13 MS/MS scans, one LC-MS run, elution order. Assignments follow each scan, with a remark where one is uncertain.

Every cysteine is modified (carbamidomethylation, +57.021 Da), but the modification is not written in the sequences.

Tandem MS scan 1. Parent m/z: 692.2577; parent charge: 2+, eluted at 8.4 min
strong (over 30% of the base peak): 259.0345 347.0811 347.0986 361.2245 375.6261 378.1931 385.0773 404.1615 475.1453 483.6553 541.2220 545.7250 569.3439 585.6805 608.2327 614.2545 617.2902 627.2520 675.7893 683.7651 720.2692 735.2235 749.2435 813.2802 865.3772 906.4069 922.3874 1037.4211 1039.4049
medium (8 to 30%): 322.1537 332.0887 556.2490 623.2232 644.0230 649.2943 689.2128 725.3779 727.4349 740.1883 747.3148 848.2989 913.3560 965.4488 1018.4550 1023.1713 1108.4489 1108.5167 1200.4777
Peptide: DCADGTDEVNCK (0.90)
Modifications: only the fixed ones | Chemical formula: C51H82N16O25S2
Annotation: 922.39: y8 | 865.38: y7 | 545.73: y10-H2O^2 | 735.22: b7 | 1037.42: y9 | 347.10: b3 | 404.16: y3-NH3 | 649.29: y5 | 1108.45: y10

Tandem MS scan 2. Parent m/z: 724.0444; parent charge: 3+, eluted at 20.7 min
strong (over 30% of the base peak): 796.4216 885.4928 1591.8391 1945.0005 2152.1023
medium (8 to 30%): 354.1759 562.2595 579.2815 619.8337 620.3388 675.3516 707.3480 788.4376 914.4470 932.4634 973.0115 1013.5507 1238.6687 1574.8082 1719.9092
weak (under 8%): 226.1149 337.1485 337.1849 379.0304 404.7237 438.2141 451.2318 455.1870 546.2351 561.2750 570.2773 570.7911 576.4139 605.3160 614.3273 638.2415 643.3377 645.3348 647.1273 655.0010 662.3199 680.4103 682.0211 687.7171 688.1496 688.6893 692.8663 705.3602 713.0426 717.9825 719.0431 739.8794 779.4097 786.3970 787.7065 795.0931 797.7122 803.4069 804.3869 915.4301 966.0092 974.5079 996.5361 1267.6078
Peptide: QPPQQPQQPQQPPYQKPR (0.90)
Modifications: none | Chemical formula: C96H148N30O28
Annotation: 1591.84: y13 | 885.49: y7 | 1945.00: y16 | 796.42: y13^2 | 562.26: b5-NH3 | 354.18: int PQQ | 788.44: y6 | 620.34: y10^2 isotope | 707.35: int PQQPQQ | 619.83: y10^2 | 1719.91: y14 | 1574.81: y13-NH3 | 579.28: b5 | 1013.55: y8 | 914.45: b8-H2O | 675.35: y11-NH3^2 | 932.46: b8 | 973.01: y16^2 | 1238.67: y10 | 1267.61: b11-H2O | 561.28: b5-H2O | 786.40: b7-H2O | 451.23: b4 | 226.11: b2 | 915.43: b8-NH3 | 614.33: int PPYQK | 996.54: y8-NH3 | 804.39: b7

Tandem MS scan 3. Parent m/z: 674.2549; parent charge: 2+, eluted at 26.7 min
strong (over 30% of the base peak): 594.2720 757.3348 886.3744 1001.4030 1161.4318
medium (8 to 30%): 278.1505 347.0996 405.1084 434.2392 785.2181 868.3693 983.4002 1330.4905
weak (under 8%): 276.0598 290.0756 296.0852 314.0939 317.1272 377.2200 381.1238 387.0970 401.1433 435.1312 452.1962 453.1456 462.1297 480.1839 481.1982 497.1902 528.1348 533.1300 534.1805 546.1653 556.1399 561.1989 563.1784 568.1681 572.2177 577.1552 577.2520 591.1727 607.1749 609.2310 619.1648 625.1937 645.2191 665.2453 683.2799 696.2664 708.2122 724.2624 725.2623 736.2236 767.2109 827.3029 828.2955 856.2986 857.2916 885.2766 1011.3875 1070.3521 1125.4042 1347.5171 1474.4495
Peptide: GECDEYCGVMK (0.99)
Modifications: only the fixed ones | Chemical formula: C53H82N14O21S3
Annotation: 1161.43: y9 | 1001.40: y8 | 757.33: y6 | 594.27: y5 | 886.37: y7 | 434.24: y4 | 868.37: y7-H2O | 405.11: int ECD | 347.10: b3 | 278.15: y2 | 983.40: y8-H2O | 568.17: int CDEY | 377.22: y3 | 572.22: y9-H2O^2 | 387.10: int ECD-H2O | 435.13: int EYC-H2O | 591.17: b5 | 665.25: precursor-H2O^2 | 462.13: b4 | 317.13: int CGV | 563.18: a5 | 736.22: b6-H2O | 453.15: int EYC | 381.12: int YCG | 1070.35: b9

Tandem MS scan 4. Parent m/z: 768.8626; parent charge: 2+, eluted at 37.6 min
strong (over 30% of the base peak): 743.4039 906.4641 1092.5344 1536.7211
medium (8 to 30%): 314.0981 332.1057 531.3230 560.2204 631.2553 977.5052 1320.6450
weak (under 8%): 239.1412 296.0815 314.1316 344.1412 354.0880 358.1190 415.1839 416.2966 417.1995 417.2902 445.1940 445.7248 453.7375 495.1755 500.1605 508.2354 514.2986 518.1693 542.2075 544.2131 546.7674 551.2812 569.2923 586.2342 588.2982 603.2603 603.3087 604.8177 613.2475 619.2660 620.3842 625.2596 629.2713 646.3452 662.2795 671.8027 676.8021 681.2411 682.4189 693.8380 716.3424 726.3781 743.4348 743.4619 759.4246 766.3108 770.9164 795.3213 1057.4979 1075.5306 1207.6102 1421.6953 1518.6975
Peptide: DTDIDAYPDDKLR (0.99)
Modifications: none | Chemical formula: C65H101N17O26
Annotation: 743.40: y6 | 1092.53: y9 | 906.46: y7 | 1536.72: precursor | 977.51: y8 | 332.11: b3 | 560.22: b5 | 631.26: b6 | 1320.65: y11 | 314.10: b3-H2O | 531.32: y4 | 542.21: b5-H2O | 415.18: int DIDA | 417.20: a4 | 416.30: y3 | 726.38: y6-NH3 | 603.31: y10^2 | 613.25: b6-H2O | 445.19: b4 | 1421.70: y12 | 646.35: y5 | 569.29: int PDDKL | 603.26: a6 | 514.30: y4-NH3 | 453.74: y7^2 | 546.77: y9^2 | 625.26: b11^2

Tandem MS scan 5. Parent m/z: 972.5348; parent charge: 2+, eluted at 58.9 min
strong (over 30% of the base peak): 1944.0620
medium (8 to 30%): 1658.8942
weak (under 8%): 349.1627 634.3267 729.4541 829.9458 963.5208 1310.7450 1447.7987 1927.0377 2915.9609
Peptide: VSVPNHPQALGDASLIVAR (0.60); other (0.40)
Annotation: 1944.06: precursor | 1658.89: y16 | 829.95: y16^2 | 634.33: b6 | 1447.80: y14 | 963.52: precursor-H2O^2 | 1310.75: y13 | 729.45: y7

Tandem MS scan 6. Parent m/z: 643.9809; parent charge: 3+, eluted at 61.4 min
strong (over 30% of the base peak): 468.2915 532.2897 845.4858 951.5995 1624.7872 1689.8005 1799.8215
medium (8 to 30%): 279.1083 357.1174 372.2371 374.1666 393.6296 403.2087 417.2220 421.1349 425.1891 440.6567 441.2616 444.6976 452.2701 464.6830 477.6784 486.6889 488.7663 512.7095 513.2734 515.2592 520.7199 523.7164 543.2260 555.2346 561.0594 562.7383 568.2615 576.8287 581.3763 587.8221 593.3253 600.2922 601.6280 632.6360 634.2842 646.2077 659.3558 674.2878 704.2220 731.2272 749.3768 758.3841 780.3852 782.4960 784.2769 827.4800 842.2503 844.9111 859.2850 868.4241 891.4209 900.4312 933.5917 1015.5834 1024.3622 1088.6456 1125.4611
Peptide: LQECCSHGLSLIPM[Oxidation]LR (0.90)
Modifications: oxidation on M14 | Chemical formula: C80H136N24O25S3
Annotation: 468.29: y4-CH4SO | 532.29: y4 | 1624.79: y14-CH4SO | 951.60: y9-CH4SO | 845.49: y7 | 1799.82: y15-NH3 | 1015.58: y9 | 581.38: y5-CH4SO | 477.68: b8-H2O^2 | 844.91: y14^2 | 515.26: y4-NH3 | 634.28: b11-H2O^2 | 576.83: y10^2 | 543.23: b9^2 | 827.48: y7-H2O | 486.69: b8^2 | 780.39: y13^2 | 900.43: y15-NH3^2

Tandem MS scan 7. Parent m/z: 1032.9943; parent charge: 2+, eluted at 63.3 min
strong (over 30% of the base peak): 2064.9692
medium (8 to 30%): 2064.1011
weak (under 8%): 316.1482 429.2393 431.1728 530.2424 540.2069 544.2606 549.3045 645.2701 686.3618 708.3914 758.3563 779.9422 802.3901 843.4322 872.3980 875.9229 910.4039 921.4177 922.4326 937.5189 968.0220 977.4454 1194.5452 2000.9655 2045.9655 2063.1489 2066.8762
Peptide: ISDIDVDLYTEDHGVM[Oxidation]VK (0.90)
Modifications: oxidation on M16 | Chemical formula: C89H141N21O33S
Annotation: 2064.97: precursor | 544.26: b5 | 758.36: b7 | 1194.55: y10 | 686.36: y6 | 316.15: b3 | 549.30: y5 | 910.40: b16^2

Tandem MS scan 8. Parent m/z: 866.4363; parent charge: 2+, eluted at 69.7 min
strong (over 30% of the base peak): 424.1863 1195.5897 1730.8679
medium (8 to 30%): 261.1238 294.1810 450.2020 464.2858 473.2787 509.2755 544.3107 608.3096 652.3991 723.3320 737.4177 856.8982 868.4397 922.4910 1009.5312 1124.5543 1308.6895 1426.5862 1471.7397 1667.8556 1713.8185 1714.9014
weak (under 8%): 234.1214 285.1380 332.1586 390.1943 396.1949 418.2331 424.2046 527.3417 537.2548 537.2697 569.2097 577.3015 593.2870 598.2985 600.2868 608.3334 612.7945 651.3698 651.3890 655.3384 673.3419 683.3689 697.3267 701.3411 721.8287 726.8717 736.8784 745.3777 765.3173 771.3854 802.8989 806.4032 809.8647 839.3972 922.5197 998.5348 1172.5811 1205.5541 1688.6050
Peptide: M[Oxidation]LYLADSGQSSVGLFK (0.99)
Modifications: oxidation on M1 | Chemical formula: C77H122N18O25S
Annotation: 1195.59: y12 | 424.19: b3 | 608.31: b5 | 261.12: b2 | 464.29: y4 | 1009.53: y10 | 1124.55: y11 | 922.49: y9 | 737.42: y7 | 544.31: b5-CH4SO | 509.28: a4 | 723.33: b6 | 1471.74: y14 | 294.18: y2 | 1308.69: y13 | 537.27: b4 | 598.30: y12^2 | 396.19: a3

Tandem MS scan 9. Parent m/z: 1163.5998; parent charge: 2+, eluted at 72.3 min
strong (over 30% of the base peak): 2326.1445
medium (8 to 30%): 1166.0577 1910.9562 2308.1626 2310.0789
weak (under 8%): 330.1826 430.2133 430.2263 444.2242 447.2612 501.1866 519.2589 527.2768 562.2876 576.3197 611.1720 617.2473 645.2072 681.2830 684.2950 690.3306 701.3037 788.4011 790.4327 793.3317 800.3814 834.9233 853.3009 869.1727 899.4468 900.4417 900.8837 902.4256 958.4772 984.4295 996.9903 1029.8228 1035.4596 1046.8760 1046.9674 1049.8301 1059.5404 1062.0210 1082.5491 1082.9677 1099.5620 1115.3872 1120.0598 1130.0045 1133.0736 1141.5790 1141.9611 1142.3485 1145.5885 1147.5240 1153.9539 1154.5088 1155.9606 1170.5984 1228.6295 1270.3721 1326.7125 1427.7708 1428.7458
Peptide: VVDSADNVVTVGITPAPDCIVGK (0.90)
Modifications: only the fixed ones | Chemical formula: C100H168N26O35S
Annotation: 800.38: b8 | 1326.71: y13 | 788.40: y7 | 899.45: b9 | 1099.56: b11 | 576.32: y5 | 1082.55: b11-NH3 | 684.30: b7-NH3 | 1427.77: y14 | 701.30: b7

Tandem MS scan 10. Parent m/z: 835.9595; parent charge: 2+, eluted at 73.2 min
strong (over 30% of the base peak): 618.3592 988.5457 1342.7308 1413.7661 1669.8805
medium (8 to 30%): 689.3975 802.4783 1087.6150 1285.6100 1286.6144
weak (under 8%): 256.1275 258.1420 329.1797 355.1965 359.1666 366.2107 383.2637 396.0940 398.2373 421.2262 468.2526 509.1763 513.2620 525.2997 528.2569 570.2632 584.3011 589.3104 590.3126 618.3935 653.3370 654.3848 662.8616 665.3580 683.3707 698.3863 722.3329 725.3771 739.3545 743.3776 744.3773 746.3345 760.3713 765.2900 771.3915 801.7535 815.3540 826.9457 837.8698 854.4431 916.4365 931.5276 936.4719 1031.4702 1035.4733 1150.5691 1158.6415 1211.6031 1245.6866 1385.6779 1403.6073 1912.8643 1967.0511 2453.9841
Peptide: SAVAPSAVGELAPGGFLK (0.99)
Modifications: none | Chemical formula: C76H123N19O23
Annotation: 1342.73: y14 | 618.36: y6 | 1413.77: y15 | 988.55: y10 | 689.40: y7 | 802.48: y8 | 1087.62: y11 | 258.14: b3 | 584.30: b7 | 329.18: b4 | 931.53: y9 | 1158.64: y12 | 1245.69: y13 | 355.20: int VAPS | 513.26: b6 | 256.13: int APS | 683.37: b8 | 662.86: y14-H2O^2 | 698.39: y15-H2O^2 | 665.36: b8-H2O | 826.95: precursor-H2O^2

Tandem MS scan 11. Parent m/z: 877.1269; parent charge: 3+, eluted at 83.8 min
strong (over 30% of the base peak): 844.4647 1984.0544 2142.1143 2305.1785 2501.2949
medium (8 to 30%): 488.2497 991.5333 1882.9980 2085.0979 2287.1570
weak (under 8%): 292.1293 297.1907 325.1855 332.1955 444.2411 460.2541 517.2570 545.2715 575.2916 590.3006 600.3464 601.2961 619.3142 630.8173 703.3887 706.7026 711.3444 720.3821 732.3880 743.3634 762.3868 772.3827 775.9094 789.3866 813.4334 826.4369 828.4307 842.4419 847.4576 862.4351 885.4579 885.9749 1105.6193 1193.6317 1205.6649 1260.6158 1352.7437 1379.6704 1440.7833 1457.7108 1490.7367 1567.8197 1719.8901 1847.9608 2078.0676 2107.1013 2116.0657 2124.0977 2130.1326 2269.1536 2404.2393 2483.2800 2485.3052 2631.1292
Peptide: AGPVYGTTITTQSFTIFPFRPEAK (0.99)
Modifications: none | Chemical formula: C123H185N29O35
Annotation: 2305.18: y20 | 2142.11: y19 | 2501.29: y22 | 1984.05: y17 | 844.46: y7 | 2085.10: y18 | 991.53: y8 | 2287.16: y20-H2O | 1883.00: y16 | 488.25: b5 | 2124.10: y19-H2O | 2404.24: y21 | 325.19: b4 | 1205.66: y10 | 545.27: b6 | 444.24: y4 | 885.46: y15^2 | 297.19: a4 | 842.44: b9-H2O | 460.25: a5 | 1260.62: b13-NH3 | 2483.28: b23 | 1567.82: y13 | 1352.74: y11 | 775.91: y13-NH3^2 | 720.38: y12^2 | 1193.63: y21-H2O^2 | 600.35: y5

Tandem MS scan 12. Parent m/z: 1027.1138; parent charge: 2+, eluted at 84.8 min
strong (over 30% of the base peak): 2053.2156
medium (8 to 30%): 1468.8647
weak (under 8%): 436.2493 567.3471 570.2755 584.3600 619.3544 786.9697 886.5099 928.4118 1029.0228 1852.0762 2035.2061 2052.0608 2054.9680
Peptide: LSLVATPPFIKPGLPYAIR (0.60); other (0.40)
Annotation: 2053.22: precursor | 1468.86: y13 | 584.36: b11^2 | 886.51: y8 | 619.35: y5 | 567.35: b6-H2O

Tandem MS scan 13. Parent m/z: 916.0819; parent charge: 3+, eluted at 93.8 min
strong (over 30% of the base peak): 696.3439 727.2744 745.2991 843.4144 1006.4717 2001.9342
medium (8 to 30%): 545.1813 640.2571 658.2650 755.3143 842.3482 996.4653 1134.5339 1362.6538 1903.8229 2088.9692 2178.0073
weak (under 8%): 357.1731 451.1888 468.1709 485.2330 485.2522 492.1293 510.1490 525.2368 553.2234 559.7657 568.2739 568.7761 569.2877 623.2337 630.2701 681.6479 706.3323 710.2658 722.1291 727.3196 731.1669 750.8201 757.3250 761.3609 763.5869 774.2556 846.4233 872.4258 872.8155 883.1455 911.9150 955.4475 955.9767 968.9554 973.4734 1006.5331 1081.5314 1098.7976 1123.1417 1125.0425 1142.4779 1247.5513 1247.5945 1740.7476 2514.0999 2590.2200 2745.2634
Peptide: DEGNELSPEDGLQDLQYFPNFYR (0.90)
Modifications: none | Chemical formula: C122H172N30O43
Annotation: 696.34: y5 | 2001.93: y16 | 1006.47: y7 | 843.41: y6 | 745.30: b7 | 1134.53: y8 | 2088.97: y17 | 658.27: b6 | 842.35: b8 | 1903.82: b17 | 545.18: b5 | 640.26: b6-H2O | 1362.65: y10 | 1740.75: b16 | 357.17: int NEL | 630.27: a6 | 485.23: int QDLQ | 485.25: y3

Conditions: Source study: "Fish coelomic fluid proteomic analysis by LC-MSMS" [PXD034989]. The proteins had been digested by trypsin. Source instrument: timsTOF Pro.